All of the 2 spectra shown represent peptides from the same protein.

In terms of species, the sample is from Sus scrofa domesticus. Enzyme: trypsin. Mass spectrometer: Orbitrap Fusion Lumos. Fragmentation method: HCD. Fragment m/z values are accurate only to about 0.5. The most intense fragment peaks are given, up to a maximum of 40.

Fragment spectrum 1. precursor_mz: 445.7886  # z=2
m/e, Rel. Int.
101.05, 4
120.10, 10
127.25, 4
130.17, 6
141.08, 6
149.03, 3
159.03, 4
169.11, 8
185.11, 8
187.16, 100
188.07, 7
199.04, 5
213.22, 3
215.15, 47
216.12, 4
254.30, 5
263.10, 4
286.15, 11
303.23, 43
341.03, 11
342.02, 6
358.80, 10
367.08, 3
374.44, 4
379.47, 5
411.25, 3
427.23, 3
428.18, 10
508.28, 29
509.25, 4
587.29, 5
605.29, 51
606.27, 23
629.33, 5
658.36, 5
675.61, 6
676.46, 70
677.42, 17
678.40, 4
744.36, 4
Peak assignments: y1 +R(+10) (185.11), y3 +LL (411.25), y4 +P (508.28), y5 +P (605.29), y5^2 (303.23), y6 +A (676.46), b2 +TL (215.15), b3 +A (286.15), a2 (187.16), y4 M+1 (509.25), y5 M+1 (606.27), y6 M+1 (677.42)
Matches:
  TLAPPLLR(+10) | 99%

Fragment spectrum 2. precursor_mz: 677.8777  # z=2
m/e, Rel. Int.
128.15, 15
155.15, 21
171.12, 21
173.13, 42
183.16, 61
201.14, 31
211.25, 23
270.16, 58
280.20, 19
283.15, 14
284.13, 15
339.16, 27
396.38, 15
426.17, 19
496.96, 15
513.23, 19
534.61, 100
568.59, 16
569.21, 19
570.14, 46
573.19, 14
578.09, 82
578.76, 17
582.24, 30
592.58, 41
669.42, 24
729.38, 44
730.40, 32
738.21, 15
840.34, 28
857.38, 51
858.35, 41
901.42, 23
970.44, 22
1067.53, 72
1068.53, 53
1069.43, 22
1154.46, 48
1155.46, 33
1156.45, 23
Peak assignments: y1 +K(+8) (155.15), y2 +Q (283.15), y3 +L (396.38), y5 +GE (582.24), y6 +F (729.38), y7 +Q (857.38), y8 +L (970.44), y9 +P (1067.53), y9^2 (534.61), y10 +S (1154.46), y10^2 (578.09), b2 +VT (201.14), y7-17 (840.34), b3-18 (270.16), a2 (173.13), y9 M+1 (1068.53), y10 M+1 (1155.46)
Matches:
  VTSPLQFGELQK(+8) | 99%

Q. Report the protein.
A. Laminin G domain-containing protein (CSPG4, A0A8D1YA48).